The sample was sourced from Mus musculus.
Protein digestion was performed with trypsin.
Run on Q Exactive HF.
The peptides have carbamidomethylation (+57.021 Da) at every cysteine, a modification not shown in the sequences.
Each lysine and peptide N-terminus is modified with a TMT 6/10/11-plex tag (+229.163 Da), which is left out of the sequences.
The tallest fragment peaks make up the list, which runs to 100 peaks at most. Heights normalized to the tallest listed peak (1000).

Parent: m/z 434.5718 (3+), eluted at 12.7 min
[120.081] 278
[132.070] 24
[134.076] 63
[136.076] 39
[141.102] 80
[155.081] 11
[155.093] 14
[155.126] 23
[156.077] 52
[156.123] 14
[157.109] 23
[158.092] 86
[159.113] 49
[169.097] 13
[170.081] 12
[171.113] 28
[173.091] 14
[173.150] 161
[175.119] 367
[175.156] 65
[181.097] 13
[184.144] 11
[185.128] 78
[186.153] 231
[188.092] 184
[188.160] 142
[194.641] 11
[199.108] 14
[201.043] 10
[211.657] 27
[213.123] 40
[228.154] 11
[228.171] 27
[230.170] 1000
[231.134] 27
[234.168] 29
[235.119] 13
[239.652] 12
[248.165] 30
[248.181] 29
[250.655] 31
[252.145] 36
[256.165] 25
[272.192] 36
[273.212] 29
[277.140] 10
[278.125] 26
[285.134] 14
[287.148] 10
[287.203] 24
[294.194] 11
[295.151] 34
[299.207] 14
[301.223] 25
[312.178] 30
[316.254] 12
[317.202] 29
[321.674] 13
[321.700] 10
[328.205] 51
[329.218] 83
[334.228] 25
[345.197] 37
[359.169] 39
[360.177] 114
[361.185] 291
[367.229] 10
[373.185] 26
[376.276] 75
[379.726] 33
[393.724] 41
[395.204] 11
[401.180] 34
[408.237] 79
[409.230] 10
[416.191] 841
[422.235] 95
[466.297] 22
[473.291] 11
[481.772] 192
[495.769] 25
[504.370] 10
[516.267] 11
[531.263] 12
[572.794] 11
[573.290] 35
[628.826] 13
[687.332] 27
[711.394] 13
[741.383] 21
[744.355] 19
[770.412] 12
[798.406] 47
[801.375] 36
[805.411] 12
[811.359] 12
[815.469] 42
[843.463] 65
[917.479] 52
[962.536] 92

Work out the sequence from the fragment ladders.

For the precursor at m/z 434.5718 in charge state 3+, the neutral mass is 1300.694 Da.

Reading the y ions from the C-terminus, with water plus a proton (19.018) as the start:
y1 175.119: +156.101 = R
y2 312.178: +137.059 = H
y4 516.267: +204.089 = possibly F + G
y5 573.290: +57.023 = G
y 687.332: +114.042 = a mass that would fit N, or G + G
y 744.355: +57.023 = G
y 801.375: +57.020 = G
End of the y ladder to MH+: 500.33 = a stretch that the mass alone does not identify

b series, read from the N-terminus, beginning at a proton (1.007):
b1 317.202: +316.195 = S with the terminal +229.16
b 843.463: +526.261 = a stretch that the mass alone does not identify
From the end of the b ladder to the whole peptide (MH+, less water): 440.23 = a stretch that the mass alone does not identify

From b 317.202, y 801.375 and the neutral mass: 184.13 = possibly A + L/I
From b 843.463, y 516.267 and the neutral mass: 57.02 = G
From b 843.463, y 312.178 and the neutral mass: 147.07 = F

Putting the steps together: S{184.13}GG{114.042}GGFHR. This is not a full sequence.

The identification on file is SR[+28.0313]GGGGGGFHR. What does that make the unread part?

R[+28.0313] accounts for the 184.13 gap (calc. 184.132).
GG accounts for the 114.042 gap (calc. 114.043).
Its calculated mass is 1300.695 Da, and the precursor gives 1300.694.

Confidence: 90%
Fragment assignments:
- imm. F, 120.081
- y1-H2O, 157.109
- y1-NH3, 158.092
- y1, 175.119
- whole tag, 230.170
- y5(2+), 287.148
- y2-NH3, 295.151
- y2, 312.178
- b1, 317.202
- b7(2+), 393.724
- b8(2+), 422.235
- b9(2+), 495.769
- y4, 516.267
- y5, 573.290
- y7, 687.332
- y8, 744.355
- y9, 801.375
- a8, 815.469
- b8, 843.463